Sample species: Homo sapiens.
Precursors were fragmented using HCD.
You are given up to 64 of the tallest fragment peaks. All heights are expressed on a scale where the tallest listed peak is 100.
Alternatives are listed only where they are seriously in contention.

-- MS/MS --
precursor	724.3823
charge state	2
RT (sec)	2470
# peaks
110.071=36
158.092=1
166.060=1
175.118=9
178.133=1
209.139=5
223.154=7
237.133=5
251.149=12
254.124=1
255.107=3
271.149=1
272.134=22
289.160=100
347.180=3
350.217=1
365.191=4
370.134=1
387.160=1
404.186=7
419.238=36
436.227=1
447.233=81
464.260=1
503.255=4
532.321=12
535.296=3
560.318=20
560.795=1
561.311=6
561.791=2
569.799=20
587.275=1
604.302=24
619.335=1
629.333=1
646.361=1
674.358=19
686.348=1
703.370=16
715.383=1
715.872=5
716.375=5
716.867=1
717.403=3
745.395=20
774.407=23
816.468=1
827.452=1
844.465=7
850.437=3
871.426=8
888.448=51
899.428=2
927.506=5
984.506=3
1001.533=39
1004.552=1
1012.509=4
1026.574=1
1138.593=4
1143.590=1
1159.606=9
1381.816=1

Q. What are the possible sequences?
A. [Gln->pyro-Glu]-QVVHLNAVTVDNR, 99%

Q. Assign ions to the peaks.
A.
175.118: y1+ +R
289.160: y2+ +N
404.186: y3+ +D
503.255: y4+ +V
604.302: y5+ +T
703.370: y6+ +V
774.407: y7+ +A
888.448: y8+ +N
1001.533: y9+ +L
1138.593: y10+ +H
569.799: y10++
619.335: y11++ +V
447.233: b4+
560.318: b5+ +L
674.358: b6+ +N
745.395: b7+ +A
844.465: b8+ +V
1159.606: b11+ +TVD
158.092: y1-NH3+
271.149: y2-H2O+
272.134: y2-NH3+
387.160: y3-NH3+
587.275: y5-NH3+
686.348: y6-NH3+
871.426: y8-NH3+
984.506: y9-NH3+
560.795: y10-H2O++
927.506: b9-H2O+
1026.574: b10-H2O+
419.238: a4+
532.321: a5+
646.361: a6+
717.403: a7+
816.468: a8+
715.383: precursor-H2O++
715.872: precursor-NH3++
209.139: VH-CO internal
223.154: HL-CO internal
237.133: VH internal
251.149: HL internal
350.217: VHL internal
365.191: HLN internal
436.227: HLNA internal
464.260: VHLN internal
110.071: immonium H
716.375: precursor-NH3++ 13C

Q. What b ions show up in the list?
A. b4, b5, b6, b7, b8 and b11.

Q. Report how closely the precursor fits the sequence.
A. Referenced to the computed m/z of 724.3862, the error is -5.4 ppm.

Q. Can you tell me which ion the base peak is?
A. At m/z 289.160 the ion is y2+, which denotes the last 2 residues (NR), charge 1+.

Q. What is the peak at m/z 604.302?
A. The identity of the m/z 604.302 peak is y5+: the last 5 residues (TVDNR), charge 1+.